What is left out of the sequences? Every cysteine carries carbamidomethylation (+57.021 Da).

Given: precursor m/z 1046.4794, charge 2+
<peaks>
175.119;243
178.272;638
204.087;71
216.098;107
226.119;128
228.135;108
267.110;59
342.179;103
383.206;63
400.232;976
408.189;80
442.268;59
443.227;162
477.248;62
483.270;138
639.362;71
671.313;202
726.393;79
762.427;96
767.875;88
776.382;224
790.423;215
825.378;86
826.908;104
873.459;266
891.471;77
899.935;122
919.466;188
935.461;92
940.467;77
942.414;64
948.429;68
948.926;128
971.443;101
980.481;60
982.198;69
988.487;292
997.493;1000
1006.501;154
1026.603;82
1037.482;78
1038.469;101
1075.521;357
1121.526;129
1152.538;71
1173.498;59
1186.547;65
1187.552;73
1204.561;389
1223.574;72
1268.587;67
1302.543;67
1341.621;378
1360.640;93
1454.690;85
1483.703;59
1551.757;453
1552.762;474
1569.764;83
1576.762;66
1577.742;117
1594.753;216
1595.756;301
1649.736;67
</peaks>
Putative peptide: GGLNTPLHESDFSGVT(+79.97)PQR
Assignment confidence: confident
Next best: none found
Modifications: phosphorylation on T16
Chemical formula: C86H135N26O33P
Calculated monoisotopic mass: 2090.9422 Da
Precursor error: +1.0 ppm
Matched intensity: 77%
Bonds covered: 10 of 18
Residues the ladder does not order: G1-L3, P6-H8, S13-T16, P17-Q18
Annotation:
- 175.119: y(1)
- 216.098: int. NT
- 226.119: int. PQ
- 228.135: b(3)
- 267.110: int. HE
- 342.179: b(4)
- 383.206: y(3)-NH3
- 400.232: y(3)
- 443.227: b(5)
- 477.248: int. PLHE
- 483.270: y(4)-H3PO4
- 639.362: y(6)-H3PO4
- 671.313: y(12)-H3PO4²⁺
- 726.393: y(7)-H3PO4
- 762.427: a(8)
- 776.382: y(14)-H3PO4²⁺
- 790.423: b(8)
- 825.378: y(14)²⁺
- 826.908: y(15)-H3PO4²⁺
- 873.459: y(8)-H3PO4
- 891.471: a(9)
- 919.466: b(9)
- 940.467: y(17)-H3PO4²⁺
- 971.443: y(8)
- 988.487: b(10)-H2O
- 997.493: parent-H3PO4²⁺
- 1006.501: b(10)
- 1037.482: parent-H2O²⁺
- 1075.521: y(10)-H3PO4
- 1121.526: b(11)
- 1173.498: y(10)
- 1204.561: y(11)-H3PO4
- 1268.587: b(12)
- 1302.543: y(11)
- 1341.621: y(12)-H3PO4
- 1551.757: y(14)-H3PO4
- 1552.762: y(14)-H3PO4 isotope
- 1594.753: b(16)-H3PO4
- 1595.756: b(16)-H3PO4 isotope
- 1649.736: y(14)

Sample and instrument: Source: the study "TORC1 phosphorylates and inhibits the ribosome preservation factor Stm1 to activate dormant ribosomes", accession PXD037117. Species listed for the study: Saccharomyces cerevisiae and Homo sapiens. Conditions of this sample: extract: phosphopeptides (Fe(III)-IMAC enrichment). Spectrometer: Orbitrap Fusion Lumos.